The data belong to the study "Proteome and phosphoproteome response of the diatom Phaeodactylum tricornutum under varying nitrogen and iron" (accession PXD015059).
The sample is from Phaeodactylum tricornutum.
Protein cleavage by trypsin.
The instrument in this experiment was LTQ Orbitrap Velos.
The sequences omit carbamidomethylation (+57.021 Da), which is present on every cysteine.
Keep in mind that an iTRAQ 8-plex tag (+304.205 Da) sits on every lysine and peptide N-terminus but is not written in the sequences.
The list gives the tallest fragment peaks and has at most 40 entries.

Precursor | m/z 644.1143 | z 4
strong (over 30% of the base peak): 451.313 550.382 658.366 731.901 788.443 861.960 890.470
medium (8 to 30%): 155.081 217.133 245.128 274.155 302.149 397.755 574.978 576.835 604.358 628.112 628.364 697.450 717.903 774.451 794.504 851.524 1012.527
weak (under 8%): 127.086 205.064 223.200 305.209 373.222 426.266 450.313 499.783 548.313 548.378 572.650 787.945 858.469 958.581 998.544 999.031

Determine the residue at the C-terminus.
The residue is lysine (K).

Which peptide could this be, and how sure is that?
GLEIGLAHGYFLM(ox)GPFVK
Estimated probability: 0.99

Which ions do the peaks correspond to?
  451.313 y1
  731.901 b11(2+)
  890.470 b14(2+)
  788.443 b12(2+)
  550.382 y2
  861.960 b13(2+)
  658.366 b10(2+)
  397.755 y4(2+)
  697.450 y3
  851.524 y5
  217.133 int(PF-CO)
  794.504 y4
  576.835 b9(2+)
  1012.527 b16(2+)
  628.364 precursor-CH4SO(4+)+i
  628.112 precursor-CH4SO(4+)
  155.081 int(GP)
  604.358 b3
  245.128 int(PF)
  302.149 int(GPF)
  127.086 int(GP-CO)
  958.581 b7
  426.266 y5(2+)
  205.064 int(M(ox)G)
  305.209 intact tag
  499.783 y6(2+)

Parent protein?
Photosystem I reaction center subunit XI (psaL, A0T0M6), residues 47 to 64.